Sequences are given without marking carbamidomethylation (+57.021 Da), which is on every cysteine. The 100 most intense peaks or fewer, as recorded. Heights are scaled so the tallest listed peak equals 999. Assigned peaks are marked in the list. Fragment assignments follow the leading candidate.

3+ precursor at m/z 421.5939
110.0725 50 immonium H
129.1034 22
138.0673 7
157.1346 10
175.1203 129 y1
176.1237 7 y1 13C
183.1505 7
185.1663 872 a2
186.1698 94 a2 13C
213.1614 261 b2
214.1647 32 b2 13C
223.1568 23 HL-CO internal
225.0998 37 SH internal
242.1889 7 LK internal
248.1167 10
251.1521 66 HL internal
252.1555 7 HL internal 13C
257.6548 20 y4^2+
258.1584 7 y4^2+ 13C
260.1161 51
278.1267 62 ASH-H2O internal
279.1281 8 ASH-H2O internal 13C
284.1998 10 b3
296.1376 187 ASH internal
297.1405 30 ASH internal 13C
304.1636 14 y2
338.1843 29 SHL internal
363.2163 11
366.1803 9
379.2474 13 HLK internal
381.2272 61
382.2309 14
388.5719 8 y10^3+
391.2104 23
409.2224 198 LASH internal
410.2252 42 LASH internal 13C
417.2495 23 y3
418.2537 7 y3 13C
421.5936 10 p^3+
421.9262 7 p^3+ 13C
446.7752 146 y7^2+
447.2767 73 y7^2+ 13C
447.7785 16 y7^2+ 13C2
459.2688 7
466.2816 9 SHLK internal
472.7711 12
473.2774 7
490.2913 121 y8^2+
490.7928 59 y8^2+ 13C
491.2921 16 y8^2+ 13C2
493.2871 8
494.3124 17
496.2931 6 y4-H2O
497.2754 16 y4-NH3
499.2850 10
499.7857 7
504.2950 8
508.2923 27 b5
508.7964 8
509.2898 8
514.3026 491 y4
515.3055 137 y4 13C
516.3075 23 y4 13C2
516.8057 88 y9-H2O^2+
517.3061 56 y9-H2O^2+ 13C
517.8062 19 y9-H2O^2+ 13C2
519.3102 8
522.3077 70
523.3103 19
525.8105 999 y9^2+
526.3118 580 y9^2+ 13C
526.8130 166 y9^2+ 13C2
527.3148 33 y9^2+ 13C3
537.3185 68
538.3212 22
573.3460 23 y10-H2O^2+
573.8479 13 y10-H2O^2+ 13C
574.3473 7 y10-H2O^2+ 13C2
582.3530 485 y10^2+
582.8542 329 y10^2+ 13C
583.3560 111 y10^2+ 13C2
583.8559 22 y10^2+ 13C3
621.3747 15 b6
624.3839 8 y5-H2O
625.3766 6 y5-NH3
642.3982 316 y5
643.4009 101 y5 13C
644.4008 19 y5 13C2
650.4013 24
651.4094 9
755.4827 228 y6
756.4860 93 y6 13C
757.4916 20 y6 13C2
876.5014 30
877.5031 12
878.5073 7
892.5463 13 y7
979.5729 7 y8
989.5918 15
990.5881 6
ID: VLASHLKPLER [confident, 99%]
Mods: none
Molecular formula: C57H99N17O15
Share of listed intensity explained: 92%
Backbone bonds with an ion: 10 of 10
Protein: Dynein axonemal assembly factor 19 (DNAAF19, Q8IW40)
Stretches of unproven order: none

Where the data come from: Organism: Homo sapiens. Ion dissociation was performed by HCD.